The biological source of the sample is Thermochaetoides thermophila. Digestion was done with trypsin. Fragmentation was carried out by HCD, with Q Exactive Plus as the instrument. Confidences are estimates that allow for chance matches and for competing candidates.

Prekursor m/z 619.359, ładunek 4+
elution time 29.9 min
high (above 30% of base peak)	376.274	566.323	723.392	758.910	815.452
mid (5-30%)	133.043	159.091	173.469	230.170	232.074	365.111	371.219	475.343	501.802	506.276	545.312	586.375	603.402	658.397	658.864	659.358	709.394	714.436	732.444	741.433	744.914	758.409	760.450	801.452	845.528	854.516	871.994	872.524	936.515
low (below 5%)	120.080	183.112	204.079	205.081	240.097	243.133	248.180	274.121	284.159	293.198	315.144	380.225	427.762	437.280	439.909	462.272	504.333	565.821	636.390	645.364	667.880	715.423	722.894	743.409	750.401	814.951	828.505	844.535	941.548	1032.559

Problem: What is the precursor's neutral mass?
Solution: Multiplying (m/z − 1.00728) by 4 gives a neutral mass of 2473.407 Da.

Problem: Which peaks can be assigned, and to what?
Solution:
159.091: immonium W
230.170: whole tag
243.133: internal IE
315.144: internal WQ
376.274: y1
437.280: b4(2+)
475.343: y2
501.802: b5(2+)
566.323: b6(2+)
586.375: y3-NH3
603.402: y3
659.358: b7(2+)
714.436: y4-H2O
715.423: y4-NH3
723.392: b8(2+)
732.444: y4
750.401: b9-NH3(2+)
758.910: b9(2+)
815.452: b10(2+)
828.505: y5-NH3
845.528: y5
871.994: b11(2+)
936.515: b12(2+)

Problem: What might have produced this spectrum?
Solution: [TMT6plex]-QTGK[TMT6plex]EEWQAIIEQVK[TMT6plex]
Assignment confidence: firm
Probably co-isolated: [TMT6plex]-DVTLTLC[Carbamidomethyl]AD/2 at m/z 618.82, with y2 205.081, y3 365.111, b3 545.312, b4 658.397, b6 872.524, b7 1032.559